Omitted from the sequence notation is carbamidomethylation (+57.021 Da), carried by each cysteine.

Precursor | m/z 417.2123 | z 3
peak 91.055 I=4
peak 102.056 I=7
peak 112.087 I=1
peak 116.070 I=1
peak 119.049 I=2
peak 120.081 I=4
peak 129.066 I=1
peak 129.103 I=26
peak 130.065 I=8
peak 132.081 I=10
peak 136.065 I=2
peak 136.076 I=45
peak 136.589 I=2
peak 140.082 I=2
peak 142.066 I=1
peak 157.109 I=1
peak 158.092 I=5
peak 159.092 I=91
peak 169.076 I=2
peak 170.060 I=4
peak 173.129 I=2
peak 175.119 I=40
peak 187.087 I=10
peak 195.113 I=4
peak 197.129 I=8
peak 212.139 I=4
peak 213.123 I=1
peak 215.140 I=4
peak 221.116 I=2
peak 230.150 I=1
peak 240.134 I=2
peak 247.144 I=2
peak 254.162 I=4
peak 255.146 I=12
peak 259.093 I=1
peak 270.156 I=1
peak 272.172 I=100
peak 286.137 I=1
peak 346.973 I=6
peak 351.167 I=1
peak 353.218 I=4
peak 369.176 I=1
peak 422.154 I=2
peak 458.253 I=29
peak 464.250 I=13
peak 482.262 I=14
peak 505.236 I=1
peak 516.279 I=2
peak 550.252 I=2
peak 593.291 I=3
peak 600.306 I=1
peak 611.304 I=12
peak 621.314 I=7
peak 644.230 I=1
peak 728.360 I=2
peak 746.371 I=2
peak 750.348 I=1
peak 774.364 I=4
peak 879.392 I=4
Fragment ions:
175.119	y1
272.172	y2
136.589	y2^2+
458.253	y3
621.314	y4
750.348	y5
879.392	y6
157.109	y1-18
158.092	y1-17
254.162	y2-18
255.146	y2-17
221.116	y3-17^2+
353.218	b3-18
482.262	b4-18
611.304	b5-18
774.364	b6-18
102.056	a1
215.140	a2
259.093	internal EE
422.154	internal EEY
550.252	internal KEEY
112.087	immonium R-17
136.076	immonium Y
159.092	immonium W
Call: ELKEEYWPR
Confidence in the match: 99%
Modified residues: none
Theoretical neutral mass: 1248.6139 Da
Error: +0.9 ppm
Backbone bonds with an ion: 6 of 8
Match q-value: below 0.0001
Protein: CS domain-containing protein (BJF96_g276, A0A2J8CMA8)
Position in protein: 94-102
Residues the ladder does not order: E1-K3

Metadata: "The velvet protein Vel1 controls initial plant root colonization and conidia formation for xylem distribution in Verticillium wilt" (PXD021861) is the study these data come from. Origin (species): Verticillium dahliae JR2. Sample conditions: strain: JR2; material: mycelium; medium: potato dextrose medium; time: 72 h growth; extract: GFP-Trap affinity pull-down. The peptides come from proteins digested with trypsin. Analysis was carried out on Q Exactive HF. Processing: isotope clusters collapsed and converted to charge 1; other peaks left as measured.